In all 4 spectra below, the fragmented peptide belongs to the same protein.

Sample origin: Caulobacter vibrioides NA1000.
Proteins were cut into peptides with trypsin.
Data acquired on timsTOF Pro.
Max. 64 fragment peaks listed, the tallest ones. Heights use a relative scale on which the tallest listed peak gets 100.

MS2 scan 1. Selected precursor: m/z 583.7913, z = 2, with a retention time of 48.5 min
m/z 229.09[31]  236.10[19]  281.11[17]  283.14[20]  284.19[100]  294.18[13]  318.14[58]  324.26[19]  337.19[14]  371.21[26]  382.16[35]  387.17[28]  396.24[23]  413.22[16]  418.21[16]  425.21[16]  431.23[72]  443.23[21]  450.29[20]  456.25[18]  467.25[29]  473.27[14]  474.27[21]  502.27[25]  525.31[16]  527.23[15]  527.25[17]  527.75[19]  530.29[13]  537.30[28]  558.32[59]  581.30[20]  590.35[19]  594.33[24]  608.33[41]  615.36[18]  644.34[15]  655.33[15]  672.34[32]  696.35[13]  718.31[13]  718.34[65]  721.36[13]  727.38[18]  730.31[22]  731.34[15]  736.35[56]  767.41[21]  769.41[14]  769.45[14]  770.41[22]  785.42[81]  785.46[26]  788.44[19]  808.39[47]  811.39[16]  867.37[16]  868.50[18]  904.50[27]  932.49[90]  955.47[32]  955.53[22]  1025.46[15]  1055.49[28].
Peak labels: 382.16 is y3, 736.35 is y7, 284.19 is b3, 431.23 is b4, 672.34 is b7, 785.42 is b8, 932.49 is b9, 718.34 is y7-18, 413.22 is b4-18, 767.41 is b8-18, 955.53 is b10-64, 644.34 is a7, 502.27 is int. PGSIF
Putative peptide: IGIM(+15.99)PGSIFSE (99%)

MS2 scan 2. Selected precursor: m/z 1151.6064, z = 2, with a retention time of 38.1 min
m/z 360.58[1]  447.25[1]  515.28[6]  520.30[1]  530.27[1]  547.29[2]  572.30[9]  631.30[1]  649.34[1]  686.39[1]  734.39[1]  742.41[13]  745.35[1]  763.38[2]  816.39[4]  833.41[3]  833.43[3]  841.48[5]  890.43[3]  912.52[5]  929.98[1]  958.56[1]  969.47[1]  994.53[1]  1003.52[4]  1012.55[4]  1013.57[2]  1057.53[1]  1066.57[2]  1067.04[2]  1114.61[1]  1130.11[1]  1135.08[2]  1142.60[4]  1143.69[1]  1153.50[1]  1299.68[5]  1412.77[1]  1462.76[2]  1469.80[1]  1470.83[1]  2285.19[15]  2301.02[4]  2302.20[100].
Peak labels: 515.28 is y5, 572.30 is y6, 742.41 is y8, 841.48 is y9, 912.52 is y10, 1013.57 is y11, 1114.61 is y12, 1299.68 is y14, 1412.77 is y15, 1469.80 is y16, 1066.57 is y22^2, 547.29 is b5, 833.41 is b8, 890.43 is b9, 1003.52 is b10, 1057.53 is y22-18^2, 530.27 is b5-17, 745.35 is b7-17, 816.39 is b8-17, 1142.60 is precursor-18^2, 2302.20 is precursor
Putative peptide: AVFQTTNAGLGQTTAVGIGGDPVK (99%)

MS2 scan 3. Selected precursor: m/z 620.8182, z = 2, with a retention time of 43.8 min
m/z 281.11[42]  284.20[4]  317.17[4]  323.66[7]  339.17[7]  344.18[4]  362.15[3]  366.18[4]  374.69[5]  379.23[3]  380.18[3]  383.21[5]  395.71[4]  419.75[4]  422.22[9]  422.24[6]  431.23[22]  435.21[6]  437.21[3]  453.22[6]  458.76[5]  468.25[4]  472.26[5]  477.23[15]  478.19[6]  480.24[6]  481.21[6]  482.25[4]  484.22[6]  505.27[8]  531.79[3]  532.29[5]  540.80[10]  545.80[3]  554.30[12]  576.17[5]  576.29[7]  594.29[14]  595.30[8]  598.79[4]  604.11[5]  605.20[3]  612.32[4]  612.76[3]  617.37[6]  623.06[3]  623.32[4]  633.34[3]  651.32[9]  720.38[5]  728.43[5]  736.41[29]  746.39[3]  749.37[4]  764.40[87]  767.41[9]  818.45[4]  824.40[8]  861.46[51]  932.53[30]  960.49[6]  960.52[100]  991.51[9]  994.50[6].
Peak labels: 281.11 is y2, 380.18 is y3, 477.23 is y4, 481.21 is b5, 594.29 is b6, 651.32 is b7, 764.40 is b8, 861.46 is b9, 431.23 is b9^2, 960.52 is b10, 554.30 is b11^2, 576.29 is b6-18, 317.17 is b7-18^2, 746.39 is b8-18, 422.22 is b9-18^2, 472.26 is b10-17^2, 545.80 is b11-17^2, 453.22 is a5, 623.32 is a7, 736.41 is a8, 932.53 is a10, 612.32 is precursor-17^2, 284.20 is int. IGL
Putative peptide: GGQTHIGLPVFD (99%)

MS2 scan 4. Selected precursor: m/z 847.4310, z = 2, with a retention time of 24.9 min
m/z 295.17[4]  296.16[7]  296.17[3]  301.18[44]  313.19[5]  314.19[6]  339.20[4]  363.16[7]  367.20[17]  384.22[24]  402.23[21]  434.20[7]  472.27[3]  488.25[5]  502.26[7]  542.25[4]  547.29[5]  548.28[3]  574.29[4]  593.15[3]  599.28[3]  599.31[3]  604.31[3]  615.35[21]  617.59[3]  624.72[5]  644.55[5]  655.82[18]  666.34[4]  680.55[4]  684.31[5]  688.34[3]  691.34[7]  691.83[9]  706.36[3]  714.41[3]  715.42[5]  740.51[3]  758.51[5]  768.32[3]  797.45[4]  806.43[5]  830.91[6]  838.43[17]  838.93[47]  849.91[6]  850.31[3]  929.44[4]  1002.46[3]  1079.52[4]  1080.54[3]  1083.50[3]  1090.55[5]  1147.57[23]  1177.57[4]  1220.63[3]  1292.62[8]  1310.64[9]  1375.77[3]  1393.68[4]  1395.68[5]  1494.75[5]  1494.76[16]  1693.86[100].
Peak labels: 301.18 is y3, 402.23 is y4, 615.35 is y7, 714.41 is y8, 1090.55 is y11, 1147.57 is y12, 574.29 is y12^2, 1310.64 is y13, 655.82 is y13^2, 691.34 is y14^2, 1494.76 is y15, 313.19 is b3, 384.22 is b4, 547.29 is b5, 604.31 is b6, 1079.52 is b10, 1292.62 is b13, 1393.68 is b14, 797.45 is y9-64, 295.17 is b3-18, 296.16 is b3-17, 367.20 is b4-17, 688.34 is b7-17, 838.43 is precursor-18^2, 838.93 is precursor-17^2, 1693.86 is precursor
Putative peptide: QAIAYGTQM(+15.99)VGGVTPGK (99%)

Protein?
Succinate--CoA ligase [ADP-forming] subunit alpha (sucD, A0A0H3C3C4).

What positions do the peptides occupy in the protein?
QAIAYGTQMVGGVTPGK (27-43), GGQTHIGLPVFD (44-55), IGIMPGSIFSE (135-145), AVFQTTNAGLGQTTAVGIGGDPVK (161-184).

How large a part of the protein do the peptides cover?
Residue count: 64 covered of 294 total (22%).